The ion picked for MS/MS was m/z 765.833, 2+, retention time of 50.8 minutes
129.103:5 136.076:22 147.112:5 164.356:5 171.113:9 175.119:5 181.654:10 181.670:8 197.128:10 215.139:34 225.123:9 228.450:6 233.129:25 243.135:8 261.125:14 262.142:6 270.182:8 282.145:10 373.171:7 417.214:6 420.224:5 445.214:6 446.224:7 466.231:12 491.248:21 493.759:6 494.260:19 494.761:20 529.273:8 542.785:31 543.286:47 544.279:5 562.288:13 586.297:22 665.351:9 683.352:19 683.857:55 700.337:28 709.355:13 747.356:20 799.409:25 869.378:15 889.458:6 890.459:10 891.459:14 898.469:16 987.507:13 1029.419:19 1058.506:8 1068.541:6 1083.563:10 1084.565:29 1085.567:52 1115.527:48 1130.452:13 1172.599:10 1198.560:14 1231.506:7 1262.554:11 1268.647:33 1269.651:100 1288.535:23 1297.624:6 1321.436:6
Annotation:
147.112	y1
262.142	y2
491.248	y4
562.288	y5
709.355	y6
869.378	y7
1029.419	y8
1130.452	y9
1231.506	y10
1288.535	y11
243.135	b2
129.103	y1-H2O
373.171	y3-NH3
544.279	y5-H2O
225.123	b2-H2O
282.145	b3-H2O
215.139	a2
Proposed peptide: EIGTTC(+57.02)C(+57.02)FATQDK [near certain]
Chemical formula: C62H99N17O24S2
Theoretical neutral mass: 1529.6490 Da
Backbone bonds with an ion: 10 of 12
Protein match: Cadmium-induced protein CadI (cadI, P9WIR5)
Location: 89-101
Species: Mycobacterium tuberculosis
Looks chimeric with: VAVM(+15.99)GC(+57.02)VVNGPGEAR, charge 2, m/z 766.37; its peaks: b2 171.113, y1 175.119, b3 270.182, y5 529.273, y6 586.297, y7 700.337, y8 799.409, y10 1058.506, y11 1115.527

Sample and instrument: Taxonomy: Mycobacterium tuberculosis H37Rv. The proteins had been digested by trypsin. Run on Orbitrap Eclipse.